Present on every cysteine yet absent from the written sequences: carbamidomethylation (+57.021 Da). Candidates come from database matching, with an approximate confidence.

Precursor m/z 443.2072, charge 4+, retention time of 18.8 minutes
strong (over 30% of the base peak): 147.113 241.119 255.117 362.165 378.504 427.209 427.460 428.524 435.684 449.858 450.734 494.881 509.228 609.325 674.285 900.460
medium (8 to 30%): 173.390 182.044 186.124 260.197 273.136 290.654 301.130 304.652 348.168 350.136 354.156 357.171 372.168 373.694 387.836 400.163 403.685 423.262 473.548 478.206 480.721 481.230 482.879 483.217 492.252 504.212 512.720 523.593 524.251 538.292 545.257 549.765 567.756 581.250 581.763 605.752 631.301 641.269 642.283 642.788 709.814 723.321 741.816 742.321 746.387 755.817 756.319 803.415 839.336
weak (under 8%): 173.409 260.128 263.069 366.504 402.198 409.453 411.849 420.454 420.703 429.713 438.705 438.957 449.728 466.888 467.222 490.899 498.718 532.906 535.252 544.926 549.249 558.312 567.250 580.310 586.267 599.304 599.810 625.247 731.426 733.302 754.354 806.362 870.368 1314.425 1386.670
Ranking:
- HYAHVDM[Oxidation]PGHADYIK (99%)
Modified residues: oxidation on M7; Theoretical neutral mass: 1768.7991 Da; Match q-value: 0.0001; From protein: Elongation factor Tu (tuf, A0A0D8FWX0); Position in protein: 77-91; Neutral mass: 1768.800 Da
Peak assignments:
- y1, 147.113
- b4 2+, 255.117
- y2, 260.197
- internal-DM[Oxidation], 263.069
- a2, 273.136
- b2, 301.130
- b5 2+, 304.652
- internal-ADY, 350.136
- b3-H2O, 354.156
- b6 2+, 362.165
- b3, 372.168
- y6 2+, 373.694
- b10 3+, 387.836
- y3, 423.262
- parent-CH4SO 4+, 427.209
- parent-CH4SO 4+ isotope, 427.460
- b7 2+, 435.684
- parent-H2O 4+, 438.705
- parent-NH3 4+, 438.957
- b12 3+, 449.858
- y8 2+, 450.734
- y12 3+, 466.888
- internal-PGHAD, 478.206
- a4, 481.230
- y9-CH4SO 2+, 492.252
- b13 3+, 504.212
- b4, 509.228
- b9 2+, 512.720
- y9 2+, 524.251
- y4, 538.292
- y14 3+, 544.926
- y14 3+ isotope, 545.257
- y10-CH4SO 2+, 549.765
- b10 2+, 581.250
- y10 2+, 581.763
- y11-CH4SO 2+, 599.304
- y11-CH4SO 2+ isotope, 599.810
- y5, 609.325
- y11 2+, 631.301
- internal-PGHADY, 641.269
- b12 2+, 674.285
- b6, 723.321
- y6, 746.387
- b13 2+, 755.817
- b13 2+ isotope, 756.319
- y7, 803.415
- b7-CH4SO, 806.362
- b7, 870.368
- y8, 900.460

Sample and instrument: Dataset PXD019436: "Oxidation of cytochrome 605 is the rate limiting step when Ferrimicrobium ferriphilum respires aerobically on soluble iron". Sample origin: Ferrimicrobium acidiphilum DSM 19497. Experimental condition: run type: fraction series; strain: DSM 19497; material: cells; fraction: basic reverse phase fraction 08. Proteins were proteolysed with trypsin. Note that the data were acquired on Orbitrap Fusion with HCD fragmentation.